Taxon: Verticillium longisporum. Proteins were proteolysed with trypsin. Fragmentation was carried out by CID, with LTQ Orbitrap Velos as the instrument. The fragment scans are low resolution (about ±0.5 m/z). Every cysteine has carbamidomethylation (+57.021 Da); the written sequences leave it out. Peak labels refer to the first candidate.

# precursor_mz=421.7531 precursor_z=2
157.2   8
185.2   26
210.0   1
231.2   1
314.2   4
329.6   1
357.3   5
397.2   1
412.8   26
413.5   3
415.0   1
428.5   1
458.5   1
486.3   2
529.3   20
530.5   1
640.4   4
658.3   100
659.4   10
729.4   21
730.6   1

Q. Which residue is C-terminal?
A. K, lysine.

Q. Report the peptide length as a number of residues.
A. The peptide is 8 residues long.

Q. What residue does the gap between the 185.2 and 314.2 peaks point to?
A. Difference 129.0, in line with glutamate (E) (residue mass 129.0).

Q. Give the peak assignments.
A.
| m/z | ion |
|---|---|
| 157.2 | a2 |
| 185.2 | b2 |
| 314.2 | b3 |
| 357.3 | y3 |
| 397.2 | b4-H2O |
| 412.8 | precursor-H2O²⁺ |
| 413.5 | precursor-NH3²⁺ |
| 529.3 | y5 |
| 530.5 | y5 isotope |
| 640.4 | y6-H2O |
| 658.3 | y6 |
| 659.4 | y6 isotope |
| 729.4 | y7 |

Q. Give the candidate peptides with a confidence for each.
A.
- IAETAPIK, 99%

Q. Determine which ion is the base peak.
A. Ion: y6. m/z: 658.3. Corresponds to the last 6 residues (ETAPIK), charge 1+.

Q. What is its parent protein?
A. Glucose-methanol-choline oxidoreductase N-terminal domain-containing protein (BN1708_015652, A0A0G4M6Y8), residues 483 to 490 (not unique: other genes encoding it, 1).

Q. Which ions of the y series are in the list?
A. y3, y5, y6 and y7.

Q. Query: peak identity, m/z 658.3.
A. The peak at m/z 658.3 is the ion y6, which here means the last 6 residues (ETAPIK), charge 1+.